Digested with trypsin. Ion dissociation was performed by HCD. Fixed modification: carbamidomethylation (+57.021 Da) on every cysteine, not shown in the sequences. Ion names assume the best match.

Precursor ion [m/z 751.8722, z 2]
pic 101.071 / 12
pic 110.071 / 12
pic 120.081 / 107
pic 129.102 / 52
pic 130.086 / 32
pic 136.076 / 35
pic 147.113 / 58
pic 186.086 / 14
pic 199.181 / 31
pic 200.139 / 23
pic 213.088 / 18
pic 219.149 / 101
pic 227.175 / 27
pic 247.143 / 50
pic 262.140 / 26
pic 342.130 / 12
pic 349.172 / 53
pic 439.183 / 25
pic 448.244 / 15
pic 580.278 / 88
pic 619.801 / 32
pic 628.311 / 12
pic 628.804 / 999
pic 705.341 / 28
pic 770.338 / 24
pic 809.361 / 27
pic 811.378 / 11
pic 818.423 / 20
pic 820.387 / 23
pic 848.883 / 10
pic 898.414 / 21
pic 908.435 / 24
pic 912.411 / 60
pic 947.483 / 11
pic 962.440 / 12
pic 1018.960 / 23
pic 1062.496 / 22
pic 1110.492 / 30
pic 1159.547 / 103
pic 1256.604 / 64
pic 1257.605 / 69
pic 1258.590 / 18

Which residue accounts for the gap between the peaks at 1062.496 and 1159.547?
The peaks are 97.051 apart, matching proline (P) with residue mass 97.053.

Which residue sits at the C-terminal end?
K = lysine.

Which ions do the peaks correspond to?
147.113 is y1 +K, 262.140 is y2 +N[Deamidated], 349.172 is y3 +S, 448.244 is y4 +V, 705.341 is y6 +EQ, 818.423 is y7 +I, 1062.496 is y9 +DE, 1159.547 is y10 +P, 580.278 is y10++, 1256.604 is y11 +P, 628.804 is y11++, 247.143 is b2 +VF, 129.102 is y1-H2O, 130.086 is y1-NH3, 619.801 is y11-H2O++, 219.149 is a2, 213.088 is internal PD, 342.130 is internal PDE, 439.183 is internal PPDE, 101.071 is immonium Q, 120.081 is immonium F, 1257.605 is y11 isotope

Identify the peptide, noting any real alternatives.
{"VFPPDEIEQVSN[Deamidated]K": "very strong, 99%"}

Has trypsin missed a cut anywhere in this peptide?
Zero missed sites.